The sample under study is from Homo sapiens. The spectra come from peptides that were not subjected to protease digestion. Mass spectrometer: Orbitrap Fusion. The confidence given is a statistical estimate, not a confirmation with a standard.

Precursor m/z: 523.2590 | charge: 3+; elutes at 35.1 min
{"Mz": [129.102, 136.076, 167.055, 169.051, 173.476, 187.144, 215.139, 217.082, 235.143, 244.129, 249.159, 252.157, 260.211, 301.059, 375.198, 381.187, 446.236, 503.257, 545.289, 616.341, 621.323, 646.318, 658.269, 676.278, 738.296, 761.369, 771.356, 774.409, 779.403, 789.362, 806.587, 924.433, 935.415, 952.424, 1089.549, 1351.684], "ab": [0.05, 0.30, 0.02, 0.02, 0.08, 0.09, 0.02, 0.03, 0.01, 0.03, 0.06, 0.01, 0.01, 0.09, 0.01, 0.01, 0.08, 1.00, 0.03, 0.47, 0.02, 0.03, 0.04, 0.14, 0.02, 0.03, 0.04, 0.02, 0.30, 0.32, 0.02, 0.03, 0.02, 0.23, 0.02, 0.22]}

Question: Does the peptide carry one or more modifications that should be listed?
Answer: No, none.

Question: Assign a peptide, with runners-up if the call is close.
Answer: {"SEDKDTLYIGAREA": "confident"}

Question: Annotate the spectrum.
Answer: y(5) (503.257); y(6) (616.341); b(7) (789.362); imm Y (136.076); y(7) (779.403); b(8) (952.424); y(12) (1351.684); b(6) (676.278); internal-TL-CO (187.144); y(4) (446.236); b(6)-H2O (658.269); b(7)-H2O (771.356); a(8) (924.433); a(7) (761.369); internal-DK (244.129); b(2) (217.082); internal-TL (215.139); y(3) (375.198)